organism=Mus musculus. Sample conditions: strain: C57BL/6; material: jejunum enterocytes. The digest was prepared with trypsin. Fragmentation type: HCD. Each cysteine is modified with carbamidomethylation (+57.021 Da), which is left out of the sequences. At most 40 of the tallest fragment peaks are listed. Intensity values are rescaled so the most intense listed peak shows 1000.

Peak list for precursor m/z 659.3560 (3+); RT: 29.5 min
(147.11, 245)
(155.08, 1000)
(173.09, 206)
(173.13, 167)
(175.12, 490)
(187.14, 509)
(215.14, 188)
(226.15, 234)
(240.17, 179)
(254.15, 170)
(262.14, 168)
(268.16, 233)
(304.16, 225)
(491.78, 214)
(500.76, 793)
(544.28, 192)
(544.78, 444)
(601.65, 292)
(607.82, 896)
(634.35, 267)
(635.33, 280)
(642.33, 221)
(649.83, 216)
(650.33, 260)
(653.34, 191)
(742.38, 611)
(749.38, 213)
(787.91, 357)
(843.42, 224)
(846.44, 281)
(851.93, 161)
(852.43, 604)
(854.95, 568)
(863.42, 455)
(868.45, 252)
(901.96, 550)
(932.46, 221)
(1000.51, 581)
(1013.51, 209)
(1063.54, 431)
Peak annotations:
* 147.11 = y1 +K
* 634.35 = y5
* 749.38 = y6 +D
* 863.42 = y7 +N
* 1063.54 = y9 +SL
* 742.38 = y13(2+)
* 854.95 = y15(2+) +PK
* 155.08 = b2 +GP
* 268.16 = b3 +L
* 846.44 = y15-NH3(2+)
* 491.78 = b10-H2O(2+)
* 240.17 = a3
Assignment: GPLPKPHSVSLNDTETRK
Estimated confidence: 0.90
Modifications: none
Formula: C85H142N26O28
Monoisotopic mass: 1975.0487 Da
Matched intensity: 34%
Backbone bonds with an ion: 8 of 17
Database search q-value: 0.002
Protein's organism: Mus musculus
Specificity: one end was not made by the enzyme
Order taken from the database: G1-P2, P4-K5, P6-V9, S10-L11, T14-R17